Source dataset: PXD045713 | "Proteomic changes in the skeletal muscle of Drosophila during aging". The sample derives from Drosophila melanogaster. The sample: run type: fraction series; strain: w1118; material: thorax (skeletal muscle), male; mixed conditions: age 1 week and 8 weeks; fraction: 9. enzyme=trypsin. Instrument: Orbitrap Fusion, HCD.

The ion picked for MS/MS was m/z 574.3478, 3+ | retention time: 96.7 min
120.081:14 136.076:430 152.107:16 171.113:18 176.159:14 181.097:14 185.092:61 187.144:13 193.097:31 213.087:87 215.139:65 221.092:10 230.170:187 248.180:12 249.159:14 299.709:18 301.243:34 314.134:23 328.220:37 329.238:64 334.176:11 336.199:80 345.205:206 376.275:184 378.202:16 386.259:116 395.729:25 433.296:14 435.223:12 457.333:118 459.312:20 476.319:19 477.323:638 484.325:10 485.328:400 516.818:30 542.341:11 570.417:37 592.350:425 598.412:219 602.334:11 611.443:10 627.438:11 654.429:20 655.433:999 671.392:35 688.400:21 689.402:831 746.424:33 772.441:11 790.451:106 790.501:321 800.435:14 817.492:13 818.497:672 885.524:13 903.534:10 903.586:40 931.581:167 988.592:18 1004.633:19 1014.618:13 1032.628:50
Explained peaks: y1 = 376.275, y2 = 477.323, y3 = 592.350, y4 = 689.402, y4²⁺ = 345.205, y5 = 790.451, y5²⁺ = 395.729, y6 = 903.534, b1 = 329.238, b2 = 386.259, b3 = 485.328, b4 = 598.412, b5 = 655.433, b6 = 818.497, b7 = 931.581, b8 = 1032.628, y2-H2O = 459.312, y4-H2O = 671.392, y4-H2O²⁺ = 336.199, y5-H2O = 772.441, y6-H2O = 885.524, b8-H2O = 1014.618, a1 = 301.243, a3 = 457.333, a4 = 570.417, a5 = 627.438, a6 = 790.501, a7 = 903.586, a8 = 1004.633, internal IG = 171.113, internal PD-CO = 185.092, internal LT-CO = 187.144, internal GY-CO = 193.097, internal PD = 213.087, internal LT = 215.139, internal GY = 221.092, internal TPD = 314.134, internal IGY = 334.176, internal YLT = 378.202, internal GYLT = 435.223, Y immonium = 136.076, tag ion = 230.170
Candidate: [TMT6plex]-VGVIGYLTPDTK[TMT6plex] (0.99)
Elemental formula: C74[13C]8H135N15[15N]2O22
Calculated monoisotopic mass: 1720.0177 Da
Bond coverage: 11 of 11
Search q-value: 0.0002